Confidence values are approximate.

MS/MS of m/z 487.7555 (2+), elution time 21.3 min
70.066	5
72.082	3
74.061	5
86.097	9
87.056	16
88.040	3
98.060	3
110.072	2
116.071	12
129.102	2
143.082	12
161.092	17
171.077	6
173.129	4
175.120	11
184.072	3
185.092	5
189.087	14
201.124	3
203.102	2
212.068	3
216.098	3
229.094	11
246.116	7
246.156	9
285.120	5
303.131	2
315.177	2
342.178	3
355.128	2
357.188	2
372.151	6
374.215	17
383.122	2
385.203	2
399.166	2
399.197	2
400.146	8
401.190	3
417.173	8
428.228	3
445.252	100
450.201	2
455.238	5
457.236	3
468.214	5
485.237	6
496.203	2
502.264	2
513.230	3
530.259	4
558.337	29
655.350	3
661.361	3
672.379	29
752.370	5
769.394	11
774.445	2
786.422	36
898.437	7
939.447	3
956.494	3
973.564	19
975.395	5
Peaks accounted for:
175.120	y1
246.156	y2
374.215	y3
445.252	y4
558.337	y5
672.379	y6
786.422	y7
189.087	b2
303.131	b3
417.173	b4
530.259	b5
357.188	y3-NH3
428.228	y4-NH3
655.350	y6-NH3
769.394	y7-NH3
385.203	y7-NH3++
171.077	b2-H2O
285.120	b3-H2O
399.166	b4-H2O
400.146	b4-NH3
513.230	b5-NH3
161.092	a2
502.264	a5
216.098	TN internal
229.094	NN internal
342.178	NNI internal
74.061	immonium T
86.097	immonium L/I
87.056	immonium N
What it could be:
#1 STNNIAQAR | 0.99
Mods: none; Elemental formula: C38H67N15O15; Calculated mass: 973.4941 Da; Backbone bonds with an ion: 7 of 8; Source protein: Guanine nucleotide-binding protein G(I)/G(S)/G(O) subunit gamma-12 (GNG12, Q9UBI6); Protein's organism: Homo sapiens; Residues whose order the peaks leave open: S1-T2

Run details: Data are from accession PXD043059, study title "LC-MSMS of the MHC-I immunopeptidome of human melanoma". This one is from Homo sapiens. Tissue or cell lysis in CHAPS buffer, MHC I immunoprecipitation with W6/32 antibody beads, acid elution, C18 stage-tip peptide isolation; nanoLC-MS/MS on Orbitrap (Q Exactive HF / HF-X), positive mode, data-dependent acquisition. Undigested sample; no protease applied.